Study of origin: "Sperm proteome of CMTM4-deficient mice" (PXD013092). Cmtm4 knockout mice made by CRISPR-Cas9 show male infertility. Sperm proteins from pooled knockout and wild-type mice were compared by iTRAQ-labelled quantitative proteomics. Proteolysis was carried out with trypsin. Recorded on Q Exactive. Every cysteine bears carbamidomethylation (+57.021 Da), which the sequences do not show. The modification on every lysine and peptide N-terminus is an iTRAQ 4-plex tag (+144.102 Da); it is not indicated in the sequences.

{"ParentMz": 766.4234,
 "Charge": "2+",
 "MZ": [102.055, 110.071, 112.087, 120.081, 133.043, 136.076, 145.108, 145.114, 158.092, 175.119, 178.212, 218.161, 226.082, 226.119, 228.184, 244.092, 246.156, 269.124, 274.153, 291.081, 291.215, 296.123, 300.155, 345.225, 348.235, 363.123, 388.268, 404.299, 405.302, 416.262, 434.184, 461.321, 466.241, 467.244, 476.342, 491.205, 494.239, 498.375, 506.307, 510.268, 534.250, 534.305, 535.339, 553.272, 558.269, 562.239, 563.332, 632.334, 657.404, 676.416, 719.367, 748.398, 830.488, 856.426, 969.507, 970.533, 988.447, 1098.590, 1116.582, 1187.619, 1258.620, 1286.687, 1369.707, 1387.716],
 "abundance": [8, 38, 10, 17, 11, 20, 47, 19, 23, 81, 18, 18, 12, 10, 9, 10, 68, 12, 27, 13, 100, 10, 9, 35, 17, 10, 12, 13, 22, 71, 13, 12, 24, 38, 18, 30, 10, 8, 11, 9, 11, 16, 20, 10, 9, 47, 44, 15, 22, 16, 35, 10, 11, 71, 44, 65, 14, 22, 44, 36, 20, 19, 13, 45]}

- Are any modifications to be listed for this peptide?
  No.

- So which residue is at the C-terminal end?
  Arginine (R).

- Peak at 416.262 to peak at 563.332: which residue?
  Observed 147.070, residue mass 147.068, matched to phenylalanine (F).

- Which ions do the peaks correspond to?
  102.055 Imm-E
110.071 Imm-H
112.087 Imm-R-NH3
120.081 Imm-F
145.108 cleaved tag
158.092 y1-NH3
175.119 y1
218.161 a1
246.156 b1
345.225 b2
388.268 a3
416.262 b3
535.339 a4
563.332 b4
632.334 y5
676.416 b5
719.367 y6
856.426 y7
969.507 y8
1116.582 y9
1187.619 y10
1286.687 y11

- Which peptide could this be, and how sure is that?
  TVAFLHSTVQER, probability 0.99

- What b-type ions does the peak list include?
  b1, b2, b3, b4 and b5.

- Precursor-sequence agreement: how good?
  m/z (calc) = 766.4211; error = +3.0 ppm.